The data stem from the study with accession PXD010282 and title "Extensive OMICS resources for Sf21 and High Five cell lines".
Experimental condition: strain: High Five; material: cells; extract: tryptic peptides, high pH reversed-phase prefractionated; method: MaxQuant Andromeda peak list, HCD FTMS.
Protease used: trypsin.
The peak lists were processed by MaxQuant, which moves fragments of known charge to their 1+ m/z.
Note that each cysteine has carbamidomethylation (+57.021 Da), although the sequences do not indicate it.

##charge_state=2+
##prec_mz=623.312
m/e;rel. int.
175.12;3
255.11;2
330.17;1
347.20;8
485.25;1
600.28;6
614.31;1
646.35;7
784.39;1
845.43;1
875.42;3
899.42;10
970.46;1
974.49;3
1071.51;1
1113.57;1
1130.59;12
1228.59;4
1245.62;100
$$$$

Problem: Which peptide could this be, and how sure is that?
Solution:
1. DRVNDALN(+0.98)ATR: 99%

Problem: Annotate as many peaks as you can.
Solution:
175.12: y1
255.11: b2-NH3
347.20: y3
485.25: b4
600.28: b5
614.31: prec-H2O²⁺
646.35: y6
784.39: b7
875.42: y8
899.42: b8
970.46: b9
974.49: y9
1071.51: b10
1113.57: y10-NH3
1130.59: y10
1245.62: prec

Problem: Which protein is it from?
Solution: Heat shock protein 60 (Hsp60, A0A2H1WYZ7, Spodoptera frugiperda), residues 417 to 427; the same sequence is also encoded elsewhere (other genes: 5).